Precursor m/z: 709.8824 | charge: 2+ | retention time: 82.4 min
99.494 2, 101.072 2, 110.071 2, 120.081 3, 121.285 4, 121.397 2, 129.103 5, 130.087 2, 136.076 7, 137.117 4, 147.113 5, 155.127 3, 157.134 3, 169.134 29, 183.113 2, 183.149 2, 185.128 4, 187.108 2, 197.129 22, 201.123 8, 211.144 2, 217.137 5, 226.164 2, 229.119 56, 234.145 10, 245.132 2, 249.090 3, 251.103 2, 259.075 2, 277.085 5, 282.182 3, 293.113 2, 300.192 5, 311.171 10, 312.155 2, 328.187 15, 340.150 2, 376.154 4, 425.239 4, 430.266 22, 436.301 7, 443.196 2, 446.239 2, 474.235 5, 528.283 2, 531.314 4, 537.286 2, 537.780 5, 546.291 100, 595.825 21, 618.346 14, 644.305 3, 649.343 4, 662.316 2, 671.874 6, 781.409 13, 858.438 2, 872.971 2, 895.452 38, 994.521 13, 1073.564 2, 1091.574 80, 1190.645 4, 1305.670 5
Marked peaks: 147.113 [y1 +K], 234.145 [y2 +S], 430.266 [y4 +PV], 531.314 [y5 +T], 618.346 [y6 +S], 781.409 [y7 +Y], 895.452 [y8 +N], 994.521 [y9 +V], 1091.574 [y10 +P], 546.291 [y10++], 1190.645 [y11 +V], 595.825 [y11++], 1305.670 [y12 +D], 229.119 [b2 +ID], 328.187 [b3 +V], 425.239 [b4 +P], 129.103 [y1-H2O], 130.087 [y1-NH3], 1073.564 [y10-H2O], 537.286 [y10-H2O++], 537.780 [y10-NH3++], 201.123 [a2], 300.192 [a3], 169.134 [internal VP-CO], 187.108 [internal VS], 197.129 [internal VP], 251.103 [internal YS], 311.171 [internal PVN], 312.155 [internal DVP], 474.235 [internal PVNY], 662.316 [internal PVNYST], 136.076 [imm Y]
Matches:
1. IDVPVNYSTPVSK, probability 99%
Formula: C64H103N15O21
Precursor mass error: +3.5 ppm
Bond coverage: 11 of 12
Stretches of unproven order: P10-V11

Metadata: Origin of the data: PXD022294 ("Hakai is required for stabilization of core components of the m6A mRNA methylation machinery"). Sample source (organism): Drosophila melanogaster. The peptides result from digestion with trypsin. Fragmentation was carried out by HCD, with Q Exactive Plus as the instrument.